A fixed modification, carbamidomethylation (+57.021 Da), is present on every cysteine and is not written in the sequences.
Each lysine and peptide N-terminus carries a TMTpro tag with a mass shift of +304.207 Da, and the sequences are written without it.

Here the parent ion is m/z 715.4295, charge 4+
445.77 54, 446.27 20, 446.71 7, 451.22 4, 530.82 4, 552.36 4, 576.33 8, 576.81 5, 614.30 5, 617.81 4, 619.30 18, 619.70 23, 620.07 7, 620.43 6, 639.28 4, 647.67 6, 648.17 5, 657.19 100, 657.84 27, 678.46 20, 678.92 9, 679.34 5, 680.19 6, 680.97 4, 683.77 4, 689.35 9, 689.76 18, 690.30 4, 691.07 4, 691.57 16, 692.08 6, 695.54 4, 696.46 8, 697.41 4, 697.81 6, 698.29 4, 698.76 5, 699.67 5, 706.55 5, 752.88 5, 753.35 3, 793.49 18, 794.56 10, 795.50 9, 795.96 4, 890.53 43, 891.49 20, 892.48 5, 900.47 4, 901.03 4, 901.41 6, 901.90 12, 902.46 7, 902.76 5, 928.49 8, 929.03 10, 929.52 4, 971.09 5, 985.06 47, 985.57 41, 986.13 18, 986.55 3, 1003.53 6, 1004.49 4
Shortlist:
1. KKGEPHHELPPGSTK (almost certain, 99%)
Mods: only the fixed ones; Elemental formula: C104[13C]28H216N26[15N]8O34; Monoisotopic mass: 2857.6920 Da; Precursor error: -1.1 ppm; Matched intensity: 50%; Bond coverage: 6 of 14; Species: Homo sapiens; Precursor neutral mass: 2857.689 Da; Residues whose order the peaks leave open: K1-E4, P5-E8, G12-S13, T14-K15
Assigned peaks: 445.77 y6++; 552.36 y2+; 619.70 b8+++; 657.19 b9+++; 678.92 b4++; 689.76 b10+++; 696.46 y4+; 697.41 y4+ isotope; 793.49 y5+; 794.56 y5+ isotope; 890.53 y6+; 891.49 y6+ isotope; 929.03 b8++; 985.06 b9++; 1003.53 y7+; 1004.49 y7+ isotope

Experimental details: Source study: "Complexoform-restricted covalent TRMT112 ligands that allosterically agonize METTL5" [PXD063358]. Sample origin: Homo sapiens. Sample conditions: strain: Ramos; material: cells; extract: streptavidin enrichment of probe-labelled proteins (protein-directed ABPP); method: TMT multiplex, MS3, Orbitrap; multiplexed conditions: DMSO or competitors FWG-1A, FWG-1B, FWG-2A, FWG-2B (50 µM, 3 h) followed by alkyne probes FWG-3A, FWG-3B, FWG-4A, FWG-4B (10 µM, 1 h); fraction: 09. The protease here was trypsin. The method of fragmentation was CID. Fragments were measured at unit resolution, so match them within 0.5 m/z.